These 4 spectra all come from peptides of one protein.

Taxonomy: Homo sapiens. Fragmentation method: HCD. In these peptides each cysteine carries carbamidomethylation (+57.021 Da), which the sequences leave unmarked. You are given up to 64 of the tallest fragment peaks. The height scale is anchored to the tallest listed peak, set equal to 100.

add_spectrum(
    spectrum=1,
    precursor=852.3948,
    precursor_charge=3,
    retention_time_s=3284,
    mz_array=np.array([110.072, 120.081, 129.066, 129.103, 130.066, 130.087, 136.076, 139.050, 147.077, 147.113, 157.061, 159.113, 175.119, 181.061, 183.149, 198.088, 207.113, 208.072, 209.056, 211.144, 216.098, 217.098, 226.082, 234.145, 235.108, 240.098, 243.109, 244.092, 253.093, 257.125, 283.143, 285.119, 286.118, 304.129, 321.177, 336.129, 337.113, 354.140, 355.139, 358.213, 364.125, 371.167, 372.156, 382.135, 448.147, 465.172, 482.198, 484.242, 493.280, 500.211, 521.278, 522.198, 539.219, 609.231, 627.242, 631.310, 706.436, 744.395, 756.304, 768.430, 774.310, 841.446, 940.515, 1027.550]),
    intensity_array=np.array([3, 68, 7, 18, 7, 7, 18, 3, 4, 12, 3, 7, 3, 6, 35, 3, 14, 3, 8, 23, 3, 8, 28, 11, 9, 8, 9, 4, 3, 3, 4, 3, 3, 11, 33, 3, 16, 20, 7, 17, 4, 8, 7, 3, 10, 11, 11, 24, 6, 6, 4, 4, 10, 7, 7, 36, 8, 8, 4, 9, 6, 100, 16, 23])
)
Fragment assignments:
120.081 → imm F
129.103 → y1-18
130.087 → y1-17
136.076 → imm Y
147.113 → y1
183.149 → internal PI-28
207.113 → internal SF-28
211.144 → internal PI
216.098 → a2
217.098 → internal SF-18
226.082 → b2-18
234.145 → y2
235.108 → internal SF
243.109 → internal NQ
244.092 → b2
257.125 → internal QQ
321.177 → y3
354.140 → b3-18
358.213 → internal PIF
371.167 → internal NQQ
372.156 → b3
482.198 → b4-18
484.242 → y4
500.211 → b4
521.278 → internal PIFY
539.219 → b5-18
627.242 → b6-17
631.310 → y5
744.395 → y6
774.310 → b7-17
841.446 → y7
940.515 → y8
1027.550 → y9
Shortlist:
1. ENQQGSFSSQGGSSFSVPIFYSSK	firm, 99%

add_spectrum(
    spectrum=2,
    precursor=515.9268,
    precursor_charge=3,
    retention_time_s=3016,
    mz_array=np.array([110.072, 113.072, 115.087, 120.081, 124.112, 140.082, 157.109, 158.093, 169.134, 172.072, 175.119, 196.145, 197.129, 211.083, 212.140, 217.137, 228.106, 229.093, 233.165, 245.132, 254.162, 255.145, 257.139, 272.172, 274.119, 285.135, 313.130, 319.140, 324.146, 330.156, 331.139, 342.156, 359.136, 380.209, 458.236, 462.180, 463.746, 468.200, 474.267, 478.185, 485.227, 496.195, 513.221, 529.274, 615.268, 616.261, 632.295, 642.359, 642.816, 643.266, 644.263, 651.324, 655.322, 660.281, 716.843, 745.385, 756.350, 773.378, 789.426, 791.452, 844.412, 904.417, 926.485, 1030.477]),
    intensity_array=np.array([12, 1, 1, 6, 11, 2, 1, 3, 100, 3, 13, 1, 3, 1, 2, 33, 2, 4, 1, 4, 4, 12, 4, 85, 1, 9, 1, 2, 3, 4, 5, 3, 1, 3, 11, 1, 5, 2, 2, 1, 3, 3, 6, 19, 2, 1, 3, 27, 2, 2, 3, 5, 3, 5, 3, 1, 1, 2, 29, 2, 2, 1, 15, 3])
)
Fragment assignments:
110.072 → imm H
120.081 → imm F
157.109 → y1-18
158.093 → y1-17
172.072 → internal GN
175.119 → y1
217.137 → a2
229.093 → internal GNG
245.132 → b2
254.162 → y2-18
255.145 → y2-17
257.139 → internal FH-28
272.172 → y2
285.135 → internal FH
319.140 → internal NGF
342.156 → internal GFH
458.236 → y4
463.746 → y8^2
529.274 → y5
642.359 → y6
642.816 → y12-17^2
651.324 → y12^2
716.843 → y13^2
789.426 → y7
904.417 → b8
926.485 → y8
Shortlist:
1. LMGNGFHFLAGEPR	firm, 99%

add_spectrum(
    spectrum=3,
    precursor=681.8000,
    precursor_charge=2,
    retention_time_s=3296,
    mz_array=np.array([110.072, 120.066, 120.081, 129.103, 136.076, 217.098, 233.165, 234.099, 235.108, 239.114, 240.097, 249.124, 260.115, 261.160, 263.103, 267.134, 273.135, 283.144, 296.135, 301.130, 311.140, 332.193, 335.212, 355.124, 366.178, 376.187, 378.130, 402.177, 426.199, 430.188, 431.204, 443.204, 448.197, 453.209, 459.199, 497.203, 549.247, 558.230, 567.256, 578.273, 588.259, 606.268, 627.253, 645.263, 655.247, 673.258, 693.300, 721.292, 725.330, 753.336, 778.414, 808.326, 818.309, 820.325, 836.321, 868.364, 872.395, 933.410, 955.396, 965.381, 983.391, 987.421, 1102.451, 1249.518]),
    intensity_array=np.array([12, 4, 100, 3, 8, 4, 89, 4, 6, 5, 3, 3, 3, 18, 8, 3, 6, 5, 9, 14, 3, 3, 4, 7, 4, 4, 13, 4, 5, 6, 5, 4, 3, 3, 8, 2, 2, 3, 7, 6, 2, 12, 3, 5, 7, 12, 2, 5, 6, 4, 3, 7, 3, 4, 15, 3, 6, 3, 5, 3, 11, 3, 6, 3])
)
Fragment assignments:
110.072 → imm H
120.066 → y1
120.081 → imm F
136.076 → imm Y
233.165 → a2
235.108 → internal FD-28
239.114 → internal TH
249.124 → y2-18
261.160 → b2
263.103 → internal FD
267.134 → y2
273.135 → internal HY-28
283.144 → internal YF-28
296.135 → internal GTH
301.130 → internal HY
311.140 → internal YF
376.187 → b3
378.130 → internal FDD
402.177 → internal THY
443.204 → internal FGTH
448.197 → internal HYF
459.199 → internal GTHY
549.247 → y4-18
567.256 → y4
725.330 → y6
872.395 → y7
933.410 → b8
987.421 → y8
1102.451 → y9
1249.518 → y10
Shortlist:
1. IFDDFGTHYFT	good, 90%

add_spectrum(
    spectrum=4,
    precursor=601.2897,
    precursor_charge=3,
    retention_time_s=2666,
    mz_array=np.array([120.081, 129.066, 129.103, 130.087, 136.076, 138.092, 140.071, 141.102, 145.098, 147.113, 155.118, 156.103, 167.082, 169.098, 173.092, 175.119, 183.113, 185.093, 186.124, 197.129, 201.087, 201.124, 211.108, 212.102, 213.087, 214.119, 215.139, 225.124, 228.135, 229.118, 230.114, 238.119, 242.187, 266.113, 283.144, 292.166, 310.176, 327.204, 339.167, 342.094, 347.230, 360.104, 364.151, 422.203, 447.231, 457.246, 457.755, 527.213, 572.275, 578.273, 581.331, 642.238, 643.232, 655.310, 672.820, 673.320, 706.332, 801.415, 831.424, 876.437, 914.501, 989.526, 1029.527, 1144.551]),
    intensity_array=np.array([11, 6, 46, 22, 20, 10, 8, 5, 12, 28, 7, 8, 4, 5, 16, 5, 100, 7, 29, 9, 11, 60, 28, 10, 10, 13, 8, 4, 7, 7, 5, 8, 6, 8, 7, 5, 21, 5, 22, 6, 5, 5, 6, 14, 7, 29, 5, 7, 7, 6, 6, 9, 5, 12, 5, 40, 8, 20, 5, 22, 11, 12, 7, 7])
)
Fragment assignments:
120.081 → imm F
129.103 → y1-18
130.087 → y1-17
136.076 → imm Y
145.098 → internal TA-28
147.113 → y1
173.092 → internal TA
201.087 → internal AE
201.124 → a2
211.108 → b2-18
212.102 → internal QT-18
228.135 → internal VQ
229.118 → b2
230.114 → internal QT
242.187 → internal LK
292.166 → y2-18
310.176 → y2
339.167 → b3-18
342.094 → internal EDD-18
360.104 → internal EDD
364.151 → internal TDF
457.246 → y3
457.755 → y7^2
527.213 → internal TDFY
572.275 → y4
655.310 → y5-18
672.820 → y11^2
673.320 → y5
801.415 → y6
914.501 → y7
1029.527 → y8
1144.551 → y9
Shortlist:
1. EVQTAEDDLKTDFYK	firm, 99%

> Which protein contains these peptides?
Complement component C6 (C6, P13671).

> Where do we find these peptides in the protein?
LMGNGFHFLAGEPR (192-205), EVQTAEDDLKTDFYK (242-256), ENQQGSFSSQGGSSFSVPIFYSSK (265-288), IFDDFGTHYFT (357-367).

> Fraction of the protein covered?
The sequence coverage is 64 of 934 residues, equal to 7%.